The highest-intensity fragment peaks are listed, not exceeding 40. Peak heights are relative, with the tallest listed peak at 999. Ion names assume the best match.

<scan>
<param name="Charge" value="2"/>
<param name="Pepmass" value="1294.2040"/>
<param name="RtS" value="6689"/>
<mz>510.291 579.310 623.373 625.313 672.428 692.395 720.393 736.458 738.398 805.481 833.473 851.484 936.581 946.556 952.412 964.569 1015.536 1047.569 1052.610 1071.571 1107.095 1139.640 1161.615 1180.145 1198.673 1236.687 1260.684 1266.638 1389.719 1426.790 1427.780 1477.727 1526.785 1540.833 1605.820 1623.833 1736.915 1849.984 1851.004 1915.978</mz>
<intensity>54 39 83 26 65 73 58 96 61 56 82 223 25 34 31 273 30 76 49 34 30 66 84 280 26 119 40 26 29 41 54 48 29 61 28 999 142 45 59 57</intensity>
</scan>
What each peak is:
510.291: internal PGLEI
623.373: internal PGLEIL
625.313: b6
672.428: y6
720.393: b7-18
738.398: b7
833.473: b8-18
851.484: b8
946.556: b9-18
964.569: b9
1047.569: y9
1071.571: b19^2
1161.615: y10
1180.145: y21^2
1198.673: b11
1236.687: y22^2
1260.684: y11
1389.719: y12
1426.790: b13
1526.785: y13
1540.833: b14
1605.820: y14-18
1623.833: y14
1736.915: y15
1849.984: y16
1915.978: b17
Assignment: N(+0.98)IPGLEILLPHQ(+0.98)VNPYDLLIADK - secure, 99%
Chemical formula: C120H191N27O36; Mass error: -0.4 ppm; Intensity explained: 82%; Bonds covered: 13 of 22

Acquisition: The proteins had been digested by trypsin. Fragmentation by CID; spectra measured on LTQ Orbitrap Velos.